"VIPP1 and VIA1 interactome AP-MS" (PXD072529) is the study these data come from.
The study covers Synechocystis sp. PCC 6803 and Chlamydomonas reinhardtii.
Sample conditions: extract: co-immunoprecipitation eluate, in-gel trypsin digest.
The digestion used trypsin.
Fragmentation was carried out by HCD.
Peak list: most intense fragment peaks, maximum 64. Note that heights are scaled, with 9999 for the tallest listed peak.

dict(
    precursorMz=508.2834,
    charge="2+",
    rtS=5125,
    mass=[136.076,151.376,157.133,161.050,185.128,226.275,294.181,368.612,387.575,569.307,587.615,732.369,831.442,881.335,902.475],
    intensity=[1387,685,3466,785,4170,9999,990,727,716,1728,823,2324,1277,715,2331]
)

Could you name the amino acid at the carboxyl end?
Lysine (K)

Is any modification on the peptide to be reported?
Nope.

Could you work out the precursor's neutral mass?
The value is 1014.552 Da, the product of (m/z − 1.00728) and 2.

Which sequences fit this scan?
{"IAVYGFAFK": "99%"}

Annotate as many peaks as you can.
294.181 y2; 569.307 y5; 732.369 y6; 831.442 y7; 902.475 y8; 185.128 b2; 157.133 a2; 136.076 immonium Y

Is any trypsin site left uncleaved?
No.